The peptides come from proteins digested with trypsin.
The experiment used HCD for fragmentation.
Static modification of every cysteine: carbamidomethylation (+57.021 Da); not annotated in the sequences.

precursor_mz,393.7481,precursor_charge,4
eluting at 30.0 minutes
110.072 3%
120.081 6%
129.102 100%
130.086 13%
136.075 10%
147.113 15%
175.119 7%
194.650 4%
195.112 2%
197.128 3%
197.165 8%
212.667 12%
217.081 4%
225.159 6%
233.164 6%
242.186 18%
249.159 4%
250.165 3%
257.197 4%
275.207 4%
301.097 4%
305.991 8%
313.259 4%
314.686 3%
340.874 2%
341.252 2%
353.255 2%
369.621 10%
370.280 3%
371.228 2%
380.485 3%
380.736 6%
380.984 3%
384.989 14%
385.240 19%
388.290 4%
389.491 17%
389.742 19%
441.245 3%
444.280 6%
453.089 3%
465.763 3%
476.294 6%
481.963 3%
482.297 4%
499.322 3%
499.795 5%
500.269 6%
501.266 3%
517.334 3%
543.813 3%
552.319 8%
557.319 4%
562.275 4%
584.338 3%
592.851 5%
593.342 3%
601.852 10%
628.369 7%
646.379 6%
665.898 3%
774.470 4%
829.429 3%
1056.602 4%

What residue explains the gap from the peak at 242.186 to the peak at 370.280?
Subtraction gives 128.094, which matches the residue mass of lysine (K) (128.095).

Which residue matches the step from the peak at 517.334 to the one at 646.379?
It works out to 129.045, which fits glutamate (E) (residue mass 129.043).

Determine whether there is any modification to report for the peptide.
Nope.

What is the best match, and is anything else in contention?
KLKVSELKEELKK, probability 0.99

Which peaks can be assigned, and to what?
147.113 (y1); 275.207 (y2); 388.290 (y3); 194.650 (y3^2+); 517.334 (y4); 646.379 (y5); 774.470 (y6); 444.280 (y7^2+); 552.319 (y9^2+); 601.852 (y10^2+); 665.898 (y11^2+); 481.963 (y12^3+); 242.186 (b2); 370.280 (b3); 592.851 (b10^2+); 129.102 (y1-18); 130.086 (y1-17); 257.197 (y2-18); 499.322 (y4-18); 250.165 (y4-18^2+); 628.369 (y5-18); 314.686 (y5-18^2+); 499.795 (y8-18^2+); 593.342 (y10-17^2+); 225.159 (b2-17); 353.255 (b3-17); 584.338 (b10-17^2+); 389.491 (parent-17^4+); 341.252 (int. LKV); 371.228 (int. ELK); 500.269 (int. ELKE); 389.742 (parent-17^4+ iso1); 482.297 (y12^3+ iso1)

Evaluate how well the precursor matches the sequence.
We calculate m/z 393.7487, so the error is -1.6 ppm.

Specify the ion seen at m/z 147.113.
At m/z 147.113: y1, corresponding to the last residue (K), charge 1+.

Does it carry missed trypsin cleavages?
It contains 4, located after K1, K3, K8 and K12.

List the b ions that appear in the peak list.
b2, b3 and b10.